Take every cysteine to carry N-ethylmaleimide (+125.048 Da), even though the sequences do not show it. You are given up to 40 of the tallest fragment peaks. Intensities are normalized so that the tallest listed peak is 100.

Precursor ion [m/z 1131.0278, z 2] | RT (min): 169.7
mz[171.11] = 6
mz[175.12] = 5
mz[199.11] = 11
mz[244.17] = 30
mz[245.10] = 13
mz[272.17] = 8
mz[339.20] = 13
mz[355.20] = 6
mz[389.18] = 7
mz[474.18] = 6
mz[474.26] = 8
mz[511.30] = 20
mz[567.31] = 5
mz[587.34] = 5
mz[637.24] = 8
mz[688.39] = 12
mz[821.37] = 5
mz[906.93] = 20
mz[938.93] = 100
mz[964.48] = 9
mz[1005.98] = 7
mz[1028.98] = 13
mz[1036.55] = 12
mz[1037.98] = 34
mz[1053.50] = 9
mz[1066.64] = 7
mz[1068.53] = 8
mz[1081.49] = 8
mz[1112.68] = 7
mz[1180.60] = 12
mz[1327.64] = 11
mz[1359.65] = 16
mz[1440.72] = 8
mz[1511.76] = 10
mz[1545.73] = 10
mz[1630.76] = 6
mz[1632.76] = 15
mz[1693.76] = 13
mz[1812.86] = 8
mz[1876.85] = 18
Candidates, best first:
1. VSPTPM[Oxidation]SWCNTEVTLTEPK 99%
Molecular formula: C98H153N23O34S2
Mass error: +0.8 ppm
Bonds covered: 10 of 18
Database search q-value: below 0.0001
Source protein: DNA polymerase alpha catalytic subunit (PolA1, P26019)
Residues: 526-544
Neutral mass: 2260.041 Da
Stretches of unproven order: P3-T4, P5-M6, C9-V13, T16-E17, P18-K19
Peak assignments: {"y15++": 938.93, "y17++": 1037.98, "y2": 244.17, "y15-CH4SO++": 906.93, "y15": 1876.85, "y11": 1359.65, "y13": 1632.76, "y17-H2O++": 1028.98, "int PM[Oxidation]": 245.10, "y6": 688.39, "int PT": 199.11, "y12": 1545.73, "y15-CH4SO": 1812.86, "y18++": 1081.49, "y4": 474.26, "y17-CH4SO++": 1005.98, "int PT-CO": 171.11, "y3-H2O": 355.20, "y5": 587.34}

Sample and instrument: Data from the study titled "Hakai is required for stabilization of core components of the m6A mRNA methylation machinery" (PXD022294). The origin of the sample is Drosophila melanogaster. Recorded for this sample: strain: S2R+; material: cells; genotype: control knockdown (lacZ dsRNA). Digest: trypsin. Spectra were recorded on Q Exactive Plus using HCD fragmentation.